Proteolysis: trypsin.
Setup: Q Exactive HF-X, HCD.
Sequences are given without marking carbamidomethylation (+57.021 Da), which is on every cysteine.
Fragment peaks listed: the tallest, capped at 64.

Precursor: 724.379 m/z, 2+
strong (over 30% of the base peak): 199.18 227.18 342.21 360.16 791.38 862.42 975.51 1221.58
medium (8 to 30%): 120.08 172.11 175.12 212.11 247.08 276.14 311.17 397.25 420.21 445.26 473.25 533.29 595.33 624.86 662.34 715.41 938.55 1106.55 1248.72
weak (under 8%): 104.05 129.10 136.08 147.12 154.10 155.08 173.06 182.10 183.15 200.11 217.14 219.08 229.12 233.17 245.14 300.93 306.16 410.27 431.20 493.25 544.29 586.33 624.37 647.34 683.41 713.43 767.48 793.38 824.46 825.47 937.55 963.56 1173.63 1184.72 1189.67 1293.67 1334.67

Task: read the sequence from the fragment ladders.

Precursor at m/z 724.379 and 2+, hence neutral mass 1446.743 Da.

The y-ion series, read from the C-terminus, with a start of 19.018 (water plus a proton):
y1 175.12: +156.10 = R
y2 306.16: +131.04 = M
y3 420.21: +114.05 = N
y4 533.29: +113.08 = L/I
y5 662.34: +129.05 = E
y6 791.38: +129.04 = E
y7 862.42: +71.04 = A
y8 975.51: +113.09 = L/I
y9 1106.55: +131.04 = M
y10 1221.58: +115.03 = D
y11 1334.67: +113.09 = L/I
Intact peptide (MH+) less the final y ion: 113.08 = L/I

Here is the b series, read from the N-terminus and starting from a proton (1.007):
b2 227.18: +226.17 = a mass that would fit L/I + L/I
b3 342.21: +115.03 = D
b4 473.25: +131.04 = M
b5 586.33: +113.08 = L/I

With a calculated mass of 1446.721 Da, ILDMLAEELNMR is the matched peptide. Caveat: nothing in these steps tells L from I.

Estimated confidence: high, 99%
Fragment matches: 175.12 = y1, 306.16 = y2, 420.21 = y3, 533.29 = y4, 662.34 = y5, 791.38 = y6, 862.42 = y7, 975.51 = y8, 1106.55 = y9, 1221.58 = y10, 1334.67 = y11, 227.18 = b2, 342.21 = b3, 473.25 = b4, 586.33 = b5, 199.18 = a2, 445.26 = a4, 217.14 = internal ML-CO, 219.08 = internal DM-CO, 229.12 = internal LD, 245.14 = internal ML, 247.08 = internal DM, 360.16 = internal LDM, 431.20 = internal DMLA, 104.05 = immonium M